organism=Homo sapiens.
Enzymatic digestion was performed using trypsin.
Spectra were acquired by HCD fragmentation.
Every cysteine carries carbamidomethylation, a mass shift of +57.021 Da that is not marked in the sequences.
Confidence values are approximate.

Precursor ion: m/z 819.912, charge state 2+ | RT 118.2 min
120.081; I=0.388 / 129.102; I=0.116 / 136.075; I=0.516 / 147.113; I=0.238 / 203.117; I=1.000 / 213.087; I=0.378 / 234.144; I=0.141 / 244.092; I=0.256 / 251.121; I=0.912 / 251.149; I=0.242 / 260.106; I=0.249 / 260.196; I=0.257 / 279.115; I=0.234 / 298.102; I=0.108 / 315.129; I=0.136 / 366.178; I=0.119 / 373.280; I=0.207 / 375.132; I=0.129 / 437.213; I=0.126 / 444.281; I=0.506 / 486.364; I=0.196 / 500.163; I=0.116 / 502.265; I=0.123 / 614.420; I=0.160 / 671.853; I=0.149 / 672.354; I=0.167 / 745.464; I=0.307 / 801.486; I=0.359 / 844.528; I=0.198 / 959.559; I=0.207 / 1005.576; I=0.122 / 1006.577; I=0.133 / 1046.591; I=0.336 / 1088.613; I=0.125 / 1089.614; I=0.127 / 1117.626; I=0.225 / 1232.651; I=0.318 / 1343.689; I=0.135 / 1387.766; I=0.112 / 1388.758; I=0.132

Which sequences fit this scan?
{"FMQDASDVMQLLLK": "85%", "another sequence or form": "15%"}

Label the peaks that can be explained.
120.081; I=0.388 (Imm-F) / 129.102; I=0.116 (y(1)-H2O) / 136.075; I=0.516 (n/a) / 147.113; I=0.238 (y(1)) / 203.117; I=1.000 (n/a) / 213.087; I=0.378 (n/a) / 234.144; I=0.141 (n/a) / 244.092; I=0.256 (int QD) / 251.121; I=0.912 (a(2)) / 251.149; I=0.242 (n/a) / 260.106; I=0.249 (int MQ) / 260.196; I=0.257 (y(2)) / 279.115; I=0.234 (b(2)) / 298.102; I=0.108 (n/a) / 315.129; I=0.136 (int QDA) / 366.178; I=0.119 (n/a) / 373.280; I=0.207 (y(3)) / 375.132; I=0.129 (int MQD) / 437.213; I=0.126 (n/a) / 444.281; I=0.506 (n/a) / 486.364; I=0.196 (y(4)) / 500.163; I=0.116 (n/a) / 502.265; I=0.123 (n/a) / 614.420; I=0.160 (y(5)) / 671.853; I=0.149 (y(12)-H2O^2) / 672.354; I=0.167 (y(12)-H2O^2 isotope) / 745.464; I=0.307 (y(6)) / 801.486; I=0.359 (n/a) / 844.528; I=0.198 (y(7)) / 959.559; I=0.207 (y(8)) / 1005.576; I=0.122 (n/a) / 1006.577; I=0.133 (n/a) / 1046.591; I=0.336 (y(9)) / 1088.613; I=0.125 (n/a) / 1089.614; I=0.127 (n/a) / 1117.626; I=0.225 (y(10)) / 1232.651; I=0.318 (y(11)) / 1343.689; I=0.135 (y(12)-NH3) / 1387.766; I=0.112 (n/a) / 1388.758; I=0.132 (n/a)

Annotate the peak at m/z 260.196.
m/z 260.196 is labelled y(2), which refers to the last 2 residues (LK), charge 1+.